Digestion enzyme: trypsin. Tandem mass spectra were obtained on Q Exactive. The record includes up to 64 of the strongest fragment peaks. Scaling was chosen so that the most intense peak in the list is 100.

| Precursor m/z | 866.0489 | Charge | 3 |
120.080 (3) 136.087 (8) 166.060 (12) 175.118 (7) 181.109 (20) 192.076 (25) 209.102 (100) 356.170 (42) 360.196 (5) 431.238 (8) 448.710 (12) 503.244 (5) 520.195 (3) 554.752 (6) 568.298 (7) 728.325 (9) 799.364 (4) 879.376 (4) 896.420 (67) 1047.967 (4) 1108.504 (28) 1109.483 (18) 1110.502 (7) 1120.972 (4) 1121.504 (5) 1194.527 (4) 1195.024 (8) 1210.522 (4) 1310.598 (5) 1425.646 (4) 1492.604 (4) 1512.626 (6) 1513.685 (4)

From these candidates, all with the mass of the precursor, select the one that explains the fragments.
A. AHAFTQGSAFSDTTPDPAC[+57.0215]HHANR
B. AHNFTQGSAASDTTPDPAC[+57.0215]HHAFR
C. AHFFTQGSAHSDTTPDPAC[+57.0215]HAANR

Answer: C
The matched b and y ions number 4 for A, 4 for B and 18 for C.

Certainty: near certain, 99%
Assignments:
175.118,y1
360.196,y3
431.238,y4
568.298,y5
728.325,y6
799.364,y7
896.420,y8
448.710,y8^2
1108.504,y10
554.752,y10^2
1310.598,y12
1425.646,y13
1512.626,y14
1120.972,y21^2
1194.527,y22^2
209.102,b2
356.170,b3
503.244,b4
879.376,y8-NH3
181.109,a2
120.080,imm. F
1195.024,y22^2 isotope